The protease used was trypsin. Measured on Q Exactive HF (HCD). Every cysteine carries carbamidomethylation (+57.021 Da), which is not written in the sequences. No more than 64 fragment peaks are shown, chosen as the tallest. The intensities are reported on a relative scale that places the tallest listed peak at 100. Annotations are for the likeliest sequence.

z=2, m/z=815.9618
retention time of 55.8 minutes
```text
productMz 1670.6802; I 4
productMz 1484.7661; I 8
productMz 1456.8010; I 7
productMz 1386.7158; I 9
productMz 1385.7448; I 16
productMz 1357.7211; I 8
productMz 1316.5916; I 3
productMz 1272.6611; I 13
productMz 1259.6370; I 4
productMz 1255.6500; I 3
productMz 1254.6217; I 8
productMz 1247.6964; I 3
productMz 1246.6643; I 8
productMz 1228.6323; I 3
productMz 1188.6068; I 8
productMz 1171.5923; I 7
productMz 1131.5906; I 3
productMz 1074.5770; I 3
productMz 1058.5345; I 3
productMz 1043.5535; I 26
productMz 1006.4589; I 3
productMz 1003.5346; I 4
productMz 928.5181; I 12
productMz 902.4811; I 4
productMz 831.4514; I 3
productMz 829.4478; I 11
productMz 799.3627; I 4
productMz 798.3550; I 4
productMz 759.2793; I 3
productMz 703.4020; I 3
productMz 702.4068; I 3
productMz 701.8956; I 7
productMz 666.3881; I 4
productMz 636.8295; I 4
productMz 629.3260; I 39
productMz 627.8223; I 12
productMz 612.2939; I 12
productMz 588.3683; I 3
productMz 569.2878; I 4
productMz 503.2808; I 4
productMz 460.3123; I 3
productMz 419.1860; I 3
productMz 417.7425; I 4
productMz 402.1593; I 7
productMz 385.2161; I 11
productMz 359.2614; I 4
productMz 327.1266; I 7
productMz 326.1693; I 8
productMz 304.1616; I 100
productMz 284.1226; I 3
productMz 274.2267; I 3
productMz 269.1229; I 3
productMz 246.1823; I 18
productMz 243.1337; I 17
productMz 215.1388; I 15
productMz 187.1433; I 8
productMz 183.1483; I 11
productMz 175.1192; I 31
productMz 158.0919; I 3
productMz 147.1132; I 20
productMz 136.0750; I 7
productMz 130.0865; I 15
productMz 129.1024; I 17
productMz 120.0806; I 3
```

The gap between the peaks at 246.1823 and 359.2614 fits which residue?
That is a gap of 113.0791, so it matches leucine or isoleucine (L/I) (residue mass 113.0841).

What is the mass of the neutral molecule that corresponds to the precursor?
Take the m/z, subtract 1.00728, multiply what remains by 2, and you get 1629.909 Da.

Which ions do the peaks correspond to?
y1-H2O 129.1024, y1-NH3 130.0865, immonium Y 136.0750, y1 147.1132, y2 246.1823, y3 359.2614, b3 385.2161, y4 460.3123, y5 588.3683, b11-H2O 2+ 627.8223, b11 2+ 636.8295, b6 666.3881, y12 2+ 701.8956, y6 703.4020, b7 829.4478, b8 928.5181, b9 1043.5535, b10 1171.5923, b11-H2O 1254.6217, b11-NH3 1255.6500, b11 1272.6611, b12 1385.7448

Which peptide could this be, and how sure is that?
#1 LDRPIAYVDQTLVK [very high, 99%]

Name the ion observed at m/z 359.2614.
m/z 359.2614 is identified as y3, representing the last 3 residues (LVK), charge 1+.

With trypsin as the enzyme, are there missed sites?
No missed sites.

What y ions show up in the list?
y1, y2, y3, y4, y5, y6 and y12.

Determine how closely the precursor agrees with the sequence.
Against the calculated m/z of 815.9618, the error is 0.0 ppm.